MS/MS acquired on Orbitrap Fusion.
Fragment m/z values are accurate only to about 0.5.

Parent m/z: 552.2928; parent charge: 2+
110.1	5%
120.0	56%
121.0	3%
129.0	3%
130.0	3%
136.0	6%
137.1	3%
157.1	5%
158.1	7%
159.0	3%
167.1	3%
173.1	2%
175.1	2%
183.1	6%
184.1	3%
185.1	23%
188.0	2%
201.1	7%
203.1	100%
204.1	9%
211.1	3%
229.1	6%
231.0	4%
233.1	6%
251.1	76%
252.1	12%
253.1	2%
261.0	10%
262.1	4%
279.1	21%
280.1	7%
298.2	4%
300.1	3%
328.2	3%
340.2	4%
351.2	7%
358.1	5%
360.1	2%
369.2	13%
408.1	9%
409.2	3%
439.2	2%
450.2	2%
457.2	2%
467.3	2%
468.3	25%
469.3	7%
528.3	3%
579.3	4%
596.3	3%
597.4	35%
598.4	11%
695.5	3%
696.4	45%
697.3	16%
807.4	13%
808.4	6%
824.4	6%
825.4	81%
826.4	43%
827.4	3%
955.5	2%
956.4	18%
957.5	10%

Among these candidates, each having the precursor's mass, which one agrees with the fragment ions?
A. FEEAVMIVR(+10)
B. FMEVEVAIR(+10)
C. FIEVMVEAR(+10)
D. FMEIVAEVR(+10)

Option: B; peptide: FMEVEVAIR(+10).

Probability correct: 0.99
Peaks accounted for:
185.1: y1+
298.2: y2+
369.2: y3+
468.3: y4+
597.4: y5+
696.4: y6+
825.4: y7+
956.4: y8+
279.1: b2+
408.1: b3+
167.1: y1-H2O+
351.2: y3-H2O+
579.3: y5-H2O+
807.4: y7-H2O+
261.0: b2-H2O+
251.1: a2+
409.2: b3+ isotope
469.3: y4+ isotope
598.4: y5+ isotope
697.3: y6+ isotope
826.4: y7+ isotope
957.5: y8+ isotope